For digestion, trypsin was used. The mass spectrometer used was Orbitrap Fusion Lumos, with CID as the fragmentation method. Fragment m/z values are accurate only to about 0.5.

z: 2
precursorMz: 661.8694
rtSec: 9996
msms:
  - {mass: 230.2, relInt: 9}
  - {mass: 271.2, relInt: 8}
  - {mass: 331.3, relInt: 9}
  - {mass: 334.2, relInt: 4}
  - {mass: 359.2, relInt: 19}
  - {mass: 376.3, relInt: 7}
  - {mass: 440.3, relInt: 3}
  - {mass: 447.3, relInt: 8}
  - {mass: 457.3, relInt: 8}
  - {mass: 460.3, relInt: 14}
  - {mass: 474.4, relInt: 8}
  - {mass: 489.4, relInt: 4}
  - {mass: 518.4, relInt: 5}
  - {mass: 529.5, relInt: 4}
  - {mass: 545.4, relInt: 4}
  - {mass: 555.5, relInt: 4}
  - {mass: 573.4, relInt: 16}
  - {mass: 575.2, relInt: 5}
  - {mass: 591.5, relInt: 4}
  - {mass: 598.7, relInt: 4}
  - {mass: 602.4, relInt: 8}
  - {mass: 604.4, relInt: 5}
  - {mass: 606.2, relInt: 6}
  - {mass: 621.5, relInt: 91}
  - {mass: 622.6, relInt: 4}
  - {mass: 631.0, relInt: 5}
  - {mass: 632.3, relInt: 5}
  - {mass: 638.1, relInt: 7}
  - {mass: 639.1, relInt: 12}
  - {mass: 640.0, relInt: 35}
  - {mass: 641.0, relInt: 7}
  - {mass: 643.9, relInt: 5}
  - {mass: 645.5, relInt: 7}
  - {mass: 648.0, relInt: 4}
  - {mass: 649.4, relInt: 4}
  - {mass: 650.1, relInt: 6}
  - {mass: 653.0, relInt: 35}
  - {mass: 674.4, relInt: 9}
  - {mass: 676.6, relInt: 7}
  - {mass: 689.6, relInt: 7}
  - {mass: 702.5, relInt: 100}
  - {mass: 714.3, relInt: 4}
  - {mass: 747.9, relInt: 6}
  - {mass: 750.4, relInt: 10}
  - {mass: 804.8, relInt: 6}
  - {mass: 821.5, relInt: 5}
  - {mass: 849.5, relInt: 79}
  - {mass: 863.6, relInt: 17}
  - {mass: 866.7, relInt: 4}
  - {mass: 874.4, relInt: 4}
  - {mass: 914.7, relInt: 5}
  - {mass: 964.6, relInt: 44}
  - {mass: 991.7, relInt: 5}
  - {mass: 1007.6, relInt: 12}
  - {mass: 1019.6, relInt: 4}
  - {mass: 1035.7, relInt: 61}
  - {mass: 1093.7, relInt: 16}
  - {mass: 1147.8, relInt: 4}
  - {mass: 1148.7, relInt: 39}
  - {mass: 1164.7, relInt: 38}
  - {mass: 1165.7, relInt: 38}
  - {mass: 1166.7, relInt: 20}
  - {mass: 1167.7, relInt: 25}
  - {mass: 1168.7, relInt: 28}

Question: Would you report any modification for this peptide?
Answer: Yes. The peptide carries the following: a TMT 6/10/11-plex tag on the N-terminus.

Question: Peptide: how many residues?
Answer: A total of 8 residues.

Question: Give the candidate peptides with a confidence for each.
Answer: (+229.16)-ETLEFWLR
Reliability: very high

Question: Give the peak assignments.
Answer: b4 (702.5), y4 (621.5), b5 (849.5), b6 (1035.7), y7 (964.6), b7 (1148.7), parent-18(2+) (653.0), b1 (359.2), y6 (863.6), b3 (573.4), b2 (460.3), a6 (1007.6), y5 (750.4), a1 (331.3), a4 (674.4), y2-17 (271.2), y3-17 (457.3), y3 (474.4), y4-17 (604.4), a5 (821.5), y4+i (622.6), a3 (545.4), b3-18 (555.5)